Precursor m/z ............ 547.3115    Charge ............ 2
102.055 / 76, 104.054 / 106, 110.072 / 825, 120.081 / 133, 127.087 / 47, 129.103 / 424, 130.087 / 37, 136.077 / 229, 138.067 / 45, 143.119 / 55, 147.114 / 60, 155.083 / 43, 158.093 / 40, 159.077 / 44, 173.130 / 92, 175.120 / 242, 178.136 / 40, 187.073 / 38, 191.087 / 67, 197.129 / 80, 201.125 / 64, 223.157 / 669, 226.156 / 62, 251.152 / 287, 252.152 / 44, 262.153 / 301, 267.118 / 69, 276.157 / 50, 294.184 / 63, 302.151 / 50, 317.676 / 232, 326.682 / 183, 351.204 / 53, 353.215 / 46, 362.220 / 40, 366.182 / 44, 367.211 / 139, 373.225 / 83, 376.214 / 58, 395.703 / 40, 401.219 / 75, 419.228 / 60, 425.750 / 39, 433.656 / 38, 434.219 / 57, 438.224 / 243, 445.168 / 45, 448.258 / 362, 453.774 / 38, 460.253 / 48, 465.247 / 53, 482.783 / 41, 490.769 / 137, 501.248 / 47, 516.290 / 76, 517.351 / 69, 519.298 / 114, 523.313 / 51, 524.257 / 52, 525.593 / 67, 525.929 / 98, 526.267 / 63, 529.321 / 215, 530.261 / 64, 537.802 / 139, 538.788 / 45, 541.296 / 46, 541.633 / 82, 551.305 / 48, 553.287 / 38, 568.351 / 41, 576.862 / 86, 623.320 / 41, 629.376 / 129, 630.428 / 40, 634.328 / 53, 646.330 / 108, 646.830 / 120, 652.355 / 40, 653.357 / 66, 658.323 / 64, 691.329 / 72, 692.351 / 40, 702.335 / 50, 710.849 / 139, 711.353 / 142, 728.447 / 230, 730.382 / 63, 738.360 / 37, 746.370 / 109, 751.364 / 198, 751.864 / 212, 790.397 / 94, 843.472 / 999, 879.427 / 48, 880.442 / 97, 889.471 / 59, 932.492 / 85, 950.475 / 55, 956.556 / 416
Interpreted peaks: {"y4": 516.290, "y5": 629.376, "y6": 728.447, "y7": 843.472, "y8": 956.556, "b2": 251.152, "b3": 366.182, "b4": 465.247, "a2": 223.157, "H immonium": 110.072}
Best candidate: HIDVLNNRL, almost certain, 98%
Mods: none
Theoretical neutral mass: 1092.6040 Da
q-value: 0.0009
Source protein: Ferritin-related protein (DEACI_2402, A0A8S0WP70)
Protein positions: 47-55
Precursor neutral mass: 1092.608 Da
Order not fixed by the main ion series: N6-L9

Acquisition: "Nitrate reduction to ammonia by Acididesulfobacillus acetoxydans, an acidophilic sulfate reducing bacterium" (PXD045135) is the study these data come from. Biological source: Acididesulfobacillus acetoxydans. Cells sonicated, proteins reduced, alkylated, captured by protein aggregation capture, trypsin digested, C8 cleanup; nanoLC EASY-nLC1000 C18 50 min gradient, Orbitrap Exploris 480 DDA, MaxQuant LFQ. Recorded for this sample: strain: DSM 29876; material: cells; medium: anoxic basal medium with glycerol and yeast extract; time: mid-exponential phase; treatment: sulfate as electron acceptor (20 mM sulfate). Peptides were produced with trypsin as the protease. The instrument was Orbitrap Exploris 480, and the fragmentation method was HCD.